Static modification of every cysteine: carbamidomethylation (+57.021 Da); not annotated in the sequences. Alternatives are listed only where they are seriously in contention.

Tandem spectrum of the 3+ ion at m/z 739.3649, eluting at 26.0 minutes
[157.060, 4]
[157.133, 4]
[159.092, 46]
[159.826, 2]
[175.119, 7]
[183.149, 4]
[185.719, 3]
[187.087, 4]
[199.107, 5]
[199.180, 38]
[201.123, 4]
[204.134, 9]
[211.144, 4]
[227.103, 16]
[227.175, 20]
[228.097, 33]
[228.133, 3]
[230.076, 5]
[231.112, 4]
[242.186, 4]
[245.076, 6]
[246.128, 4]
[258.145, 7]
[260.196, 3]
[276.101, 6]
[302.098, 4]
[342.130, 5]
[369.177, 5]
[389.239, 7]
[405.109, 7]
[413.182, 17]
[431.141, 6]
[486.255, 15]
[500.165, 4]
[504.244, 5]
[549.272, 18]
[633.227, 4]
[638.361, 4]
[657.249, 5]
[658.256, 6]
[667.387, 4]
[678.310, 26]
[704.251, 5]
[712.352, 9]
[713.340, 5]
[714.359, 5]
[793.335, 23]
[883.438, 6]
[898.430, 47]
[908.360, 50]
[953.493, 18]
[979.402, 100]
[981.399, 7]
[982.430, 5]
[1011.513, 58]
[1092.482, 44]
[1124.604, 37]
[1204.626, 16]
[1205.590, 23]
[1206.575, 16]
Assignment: LKEDPEWILIADDECLEK
ID confidence: low, 50%
Lower-ranked matches: LKEDPEWLLIADDECLEK, low, 50%
The I/L forms fit the peaks equally well.
Peak identities, assuming the first:
389.239	y3
549.272	y4
678.310	y5
793.335	y6
908.360	y7
979.402	y8
1092.482	y9
242.186	b2
486.255	b4
712.352	b6
898.430	b7
1011.513	b8
1124.604	b9
258.145	y2-H2O
199.107	PE-CO internal
199.180	IL-CO internal
227.103	PE internal
227.175	IL internal
245.076	ED internal
302.098	ADD internal
342.130	EDP internal
405.109	DEC internal
413.182	PEW internal
431.141	ADDE internal
159.092	immonium W

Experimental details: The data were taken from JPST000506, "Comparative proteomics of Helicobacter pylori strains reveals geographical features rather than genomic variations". The sample: organism: Helicobacter pylori. Cleaved with trypsin.